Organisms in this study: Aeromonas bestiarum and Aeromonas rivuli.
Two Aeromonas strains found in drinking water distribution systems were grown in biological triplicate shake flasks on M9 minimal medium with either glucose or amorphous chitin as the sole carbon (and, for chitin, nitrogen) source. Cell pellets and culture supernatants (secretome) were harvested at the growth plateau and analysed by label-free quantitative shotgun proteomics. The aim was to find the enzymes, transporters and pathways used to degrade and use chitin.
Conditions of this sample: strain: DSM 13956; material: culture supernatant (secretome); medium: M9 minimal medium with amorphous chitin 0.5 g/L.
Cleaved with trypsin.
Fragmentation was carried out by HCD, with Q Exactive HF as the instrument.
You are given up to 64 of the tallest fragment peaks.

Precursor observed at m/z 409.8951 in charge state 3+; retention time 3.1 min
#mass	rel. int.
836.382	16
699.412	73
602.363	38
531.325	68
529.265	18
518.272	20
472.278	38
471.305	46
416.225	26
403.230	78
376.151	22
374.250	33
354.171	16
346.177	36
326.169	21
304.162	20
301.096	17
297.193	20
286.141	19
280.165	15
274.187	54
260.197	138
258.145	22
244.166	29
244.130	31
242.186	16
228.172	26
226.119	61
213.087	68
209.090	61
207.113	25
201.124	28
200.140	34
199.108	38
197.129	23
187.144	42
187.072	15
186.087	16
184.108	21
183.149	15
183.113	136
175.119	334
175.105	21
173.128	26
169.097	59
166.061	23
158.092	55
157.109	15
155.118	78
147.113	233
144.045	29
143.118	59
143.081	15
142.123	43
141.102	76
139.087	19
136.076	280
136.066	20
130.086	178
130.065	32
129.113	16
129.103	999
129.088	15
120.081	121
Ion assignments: y1 175.119 | y3 403.230 | y6 699.412 | y4 531.325 | b2-H2O 226.119 | y1-NH3 158.092 | y5 602.363 | b2 244.130 | y2 304.162 | b5 529.265 | immonium R 129.113 | y1-H2O 157.109
Call: DKDGIPAKVER (99%)
Mods: none
Precursor error: +1.3 ppm
Precursor neutral mass: 1226.663 Da